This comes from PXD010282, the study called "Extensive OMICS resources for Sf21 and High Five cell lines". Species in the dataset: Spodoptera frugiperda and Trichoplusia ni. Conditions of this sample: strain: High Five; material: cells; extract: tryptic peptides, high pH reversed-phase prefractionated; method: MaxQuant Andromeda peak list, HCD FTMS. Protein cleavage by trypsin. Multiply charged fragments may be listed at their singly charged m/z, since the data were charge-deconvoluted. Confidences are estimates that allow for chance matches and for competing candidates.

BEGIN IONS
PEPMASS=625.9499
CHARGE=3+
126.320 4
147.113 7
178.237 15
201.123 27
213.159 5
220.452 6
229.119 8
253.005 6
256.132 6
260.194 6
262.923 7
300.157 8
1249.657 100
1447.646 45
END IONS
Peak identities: y1 +K at 147.113, y2 +I at 260.194, y12 at 1447.646, b2 +VE at 229.119, b3 +A at 300.157, a2 at 201.123
Rank 1: VEAEPEDDKSEEEEIK
Posterior probability: 90%
Modified residues: none
Formula: C77H122N18O36
Calculated mass: 1874.8269 Da
Intensity explained: 40%
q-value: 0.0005
Protein match: DNA-(apurinic or apyrimidinic site) endonuclease (LOC113508536, A0A7E5X477)
Taxon: Trichoplusia ni
Neutral mass: 1874.828 Da